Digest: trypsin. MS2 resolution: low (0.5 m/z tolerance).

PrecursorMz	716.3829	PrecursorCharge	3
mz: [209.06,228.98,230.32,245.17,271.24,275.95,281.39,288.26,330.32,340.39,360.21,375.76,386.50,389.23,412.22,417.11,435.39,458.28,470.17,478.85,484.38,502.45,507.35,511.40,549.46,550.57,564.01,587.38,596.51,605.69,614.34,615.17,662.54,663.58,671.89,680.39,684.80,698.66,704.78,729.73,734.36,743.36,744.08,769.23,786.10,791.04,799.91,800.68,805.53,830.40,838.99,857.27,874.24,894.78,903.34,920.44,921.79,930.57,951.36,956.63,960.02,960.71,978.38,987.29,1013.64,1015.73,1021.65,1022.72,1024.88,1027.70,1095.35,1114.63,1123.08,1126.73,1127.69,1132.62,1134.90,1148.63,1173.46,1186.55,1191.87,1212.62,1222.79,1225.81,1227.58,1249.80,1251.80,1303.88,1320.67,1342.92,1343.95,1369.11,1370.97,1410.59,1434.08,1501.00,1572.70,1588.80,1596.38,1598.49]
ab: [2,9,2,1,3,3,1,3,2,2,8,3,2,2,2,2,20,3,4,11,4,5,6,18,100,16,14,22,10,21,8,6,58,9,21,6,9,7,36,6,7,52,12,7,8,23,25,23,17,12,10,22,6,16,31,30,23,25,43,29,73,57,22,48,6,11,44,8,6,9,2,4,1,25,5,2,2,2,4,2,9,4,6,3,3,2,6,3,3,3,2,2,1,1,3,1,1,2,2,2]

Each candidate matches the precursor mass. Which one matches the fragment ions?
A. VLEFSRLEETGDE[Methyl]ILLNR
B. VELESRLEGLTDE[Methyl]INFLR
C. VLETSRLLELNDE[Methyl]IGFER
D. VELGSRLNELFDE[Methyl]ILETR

B, i.e. VELESRLEGLTDE[Methyl]INFLR.

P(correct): 0.90
Identified fragments: [(549.46, "y4"), (960.02, "y16^2"), (662.54, "y5"), (743.36, "b13^2"), (987.29, "b17^2"), (1021.65, "y8"), (951.36, "y16-18^2"), (903.34, "y15^2"), (920.44, "y7"), (956.63, "b8"), (799.91, "b14^2"), (1126.73, "b10"), (930.57, "b16^2"), (791.04, "b14-18^2"), (921.79, "b16-18^2"), (978.38, "b17-18^2"), (587.38, "y10-18^2"), (857.27, "b15^2"), (605.69, "b11-18^2"), (671.89, "b12^2"), (435.39, "y3"), (511.40, "y8^2"), (805.53, "y6"), (894.78, "y15-18^2"), (550.57, "y4 isotope"), (564.01, "b10^2"), (1015.73, "y17-18^2"), (478.85, "b8^2"), (596.51, "y10^2"), (838.99, "y14^2"), (663.58, "y5 isotope"), (1191.87, "y10"), (1022.72, "y8 isotope"), (614.34, "b11^2"), (1013.64, "b9"), (1024.88, "y17^2"), (507.35, "b9^2"), (1127.69, "b10 isotope"), (1342.92, "b12"), (1320.67, "y11"), (271.24, "y2-17"), (288.26, "y2"), (1343.95, "b12 isotope")]